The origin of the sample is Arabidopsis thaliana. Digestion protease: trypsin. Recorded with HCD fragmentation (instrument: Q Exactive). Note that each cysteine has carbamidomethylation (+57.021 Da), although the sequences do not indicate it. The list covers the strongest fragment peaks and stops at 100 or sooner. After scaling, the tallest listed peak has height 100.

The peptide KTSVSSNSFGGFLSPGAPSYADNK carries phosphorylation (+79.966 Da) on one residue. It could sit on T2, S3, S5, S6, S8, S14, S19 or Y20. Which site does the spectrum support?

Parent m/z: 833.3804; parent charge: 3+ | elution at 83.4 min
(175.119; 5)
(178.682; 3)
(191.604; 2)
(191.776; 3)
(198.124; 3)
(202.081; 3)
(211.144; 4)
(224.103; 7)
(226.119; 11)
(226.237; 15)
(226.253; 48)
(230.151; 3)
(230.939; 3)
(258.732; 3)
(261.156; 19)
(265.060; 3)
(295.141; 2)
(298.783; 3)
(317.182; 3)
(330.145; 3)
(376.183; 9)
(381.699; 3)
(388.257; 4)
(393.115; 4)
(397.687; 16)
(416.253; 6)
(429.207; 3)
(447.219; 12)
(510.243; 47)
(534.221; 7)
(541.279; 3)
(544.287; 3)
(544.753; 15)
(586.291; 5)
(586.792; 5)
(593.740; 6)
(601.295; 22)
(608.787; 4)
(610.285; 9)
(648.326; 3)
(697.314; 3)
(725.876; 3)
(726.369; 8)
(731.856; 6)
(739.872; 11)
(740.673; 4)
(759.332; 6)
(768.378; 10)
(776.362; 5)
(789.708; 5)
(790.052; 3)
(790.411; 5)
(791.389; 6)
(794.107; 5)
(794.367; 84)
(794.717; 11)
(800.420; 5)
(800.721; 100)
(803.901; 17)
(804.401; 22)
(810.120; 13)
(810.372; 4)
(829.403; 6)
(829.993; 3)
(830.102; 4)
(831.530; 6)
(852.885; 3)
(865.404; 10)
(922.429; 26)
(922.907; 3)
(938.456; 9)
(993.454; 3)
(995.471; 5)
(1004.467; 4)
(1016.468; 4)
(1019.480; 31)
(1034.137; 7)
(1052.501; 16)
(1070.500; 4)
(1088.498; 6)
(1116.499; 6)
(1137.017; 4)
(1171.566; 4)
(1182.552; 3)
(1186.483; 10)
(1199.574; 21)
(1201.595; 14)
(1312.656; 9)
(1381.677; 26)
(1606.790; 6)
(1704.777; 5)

The modification is assigned to S14: KTSVSSNSFGGFLS[Phospho]PGAPSYADNK. Modification at S14 explains y10++ at 510.243, y7 at 794.367 and y10 at 1019.480; modification at S19 does not. There is a fit between b11 at 1052.501, y11 at 1186.483 and b12 at 1199.574 and S14, and none between b11 at 1052.501, y11 at 1186.483 and b12 at 1199.574 and S8. Evidence: y10++ at 510.243, y7 at 794.367 and y10 at 1019.480. Fits S14. Does not fit Y20.

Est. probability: 0.99
Peak assignments: y2 +NK = 261.156; y3 +D = 376.183; y4 +A = 447.219; y5 +Y = 610.285; y6 +S = 697.314; y7 +P = 794.367; y7++ = 397.687; y8 +A = 865.404; y9 +G = 922.429; y10 +P = 1019.480; y10++ = 510.243; y11 +S[Phospho] = 1186.483; y11++ = 593.740; b2 +KT = 230.151; b3 +S = 317.182; b4 +V = 416.253; b8 = 791.389; b9 +F = 938.456; b10 +G = 995.471; b11 +G = 1052.501; b12 +F = 1199.574; b13 +L = 1312.656; b17 = 1704.777; b17++ = 852.885; y4-H2O = 429.207; y7-H2O = 776.362; y11-H3PO4 = 1088.498; y11-H3PO4++ = 544.753; y12-H3PO4 = 1201.595; y12-H3PO4++ = 601.295; y15-H3PO4++ = 731.856; b12-NH3 = 1182.552; b14-H3PO4 = 1381.677; b15-H3PO4++ = 739.872; b16-H3PO4++ = 768.378; b17-H3PO4 = 1606.790; b17-H3PO4++ = 803.901; b22-H3PO4++ = 1070.500; a4 = 388.257; prec-H3PO4+++ = 800.721; int. SN = 202.081; int. PGA = 226.119; int. S[Phospho]P = 265.060; int. S[Phospho]PGA = 393.115; int. PSYAD = 534.221; b17-H3PO4++ isotope = 804.401